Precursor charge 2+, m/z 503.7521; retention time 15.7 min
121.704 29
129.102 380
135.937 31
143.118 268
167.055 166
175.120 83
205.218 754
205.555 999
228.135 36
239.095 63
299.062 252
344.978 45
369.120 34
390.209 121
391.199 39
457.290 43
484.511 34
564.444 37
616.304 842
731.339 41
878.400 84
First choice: KFDPESAGR, 0.99
Molecular formula: C43H67N13O15 | Monoisotopic mass: 1005.4880 Da | Error: +1.7 ppm | Backbone bonds with an ion: 5 of 8 | Protein match: TldE-like protein (PFDSM3638_05400, A0A5C0XNI3) | Observed mass: 1005.490 Da
Assigned peaks: 175.120 is y1, 390.209 is y4, 391.199 is b3, 616.304 is y6, 731.339 is y7, 878.400 is y8

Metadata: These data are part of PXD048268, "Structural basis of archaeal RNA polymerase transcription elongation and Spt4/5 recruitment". Organism of origin: Pyrococcus furiosus. Conditions of this sample: strain: HisOnly; material: His-tag affinity eluate from cell lysate; genotype: plasmid expressing 6xHis-tag only; treatment: pulldown bait: His-tag only (control); time: 12 hours growth; medium: half-strength SME with yeast extract, peptone, pyruvate; setting: 95 °C, anaerobic. Protein digestion was performed with trypsin. MS instrument: Q Exactive HF.